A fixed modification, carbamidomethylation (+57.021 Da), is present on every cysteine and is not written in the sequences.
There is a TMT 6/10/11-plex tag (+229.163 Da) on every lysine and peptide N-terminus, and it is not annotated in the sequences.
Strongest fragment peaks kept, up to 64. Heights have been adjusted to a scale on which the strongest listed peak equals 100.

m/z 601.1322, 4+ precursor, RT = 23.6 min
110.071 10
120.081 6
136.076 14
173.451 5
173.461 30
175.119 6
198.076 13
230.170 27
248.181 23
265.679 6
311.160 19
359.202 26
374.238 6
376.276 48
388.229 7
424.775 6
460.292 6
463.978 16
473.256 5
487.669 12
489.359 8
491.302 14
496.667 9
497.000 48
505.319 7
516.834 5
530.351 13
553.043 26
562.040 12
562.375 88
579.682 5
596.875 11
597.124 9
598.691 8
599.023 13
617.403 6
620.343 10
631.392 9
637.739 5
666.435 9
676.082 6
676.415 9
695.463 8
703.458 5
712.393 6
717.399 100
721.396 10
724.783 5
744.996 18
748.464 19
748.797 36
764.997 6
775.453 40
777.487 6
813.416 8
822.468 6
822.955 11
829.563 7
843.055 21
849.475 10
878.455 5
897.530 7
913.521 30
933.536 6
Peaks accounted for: y1 376.276, y2 491.302, y3 620.343, y4 717.399, y4(2+) 359.202, y6 913.521, y10(2+) 777.487, b3(2+) 424.775, b4(2+) 460.292, b5(2+) 516.834, b6(2+) 695.463, b6(3+) 463.978, b7(2+) 744.996, b7(3+) 497.000, b9(2+) 843.055, b9(3+) 562.375, b11(3+) 637.739, b12(3+) 676.082, y8-18(2+) 676.415, prec-17(4+) 596.875, imm F 120.081, cleaved tag 230.170, prec-17(4+) M+1 597.124
Putative IDs:
#1 KFNALKVPVPEDK | very strong
PTMs: only the fixed ones
Formula: C101[13C]16H193N21[15N]4O27
Precursor error: +3.4 ppm
Matched intensity: 53%
Cleavages seen: 9 of 12
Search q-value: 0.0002
Organism: Homo sapiens
Observed mass: 2400.500 Da
Residues whose order the peaks leave open: K1-N3, P8-V9

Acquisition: This one is from Homo sapiens. Sample details: material: sperm from semen; clinical group: normal. Enzymatic digestion was performed using trypsin. Fragmentation was carried out by HCD, with Orbitrap Fusion as the instrument.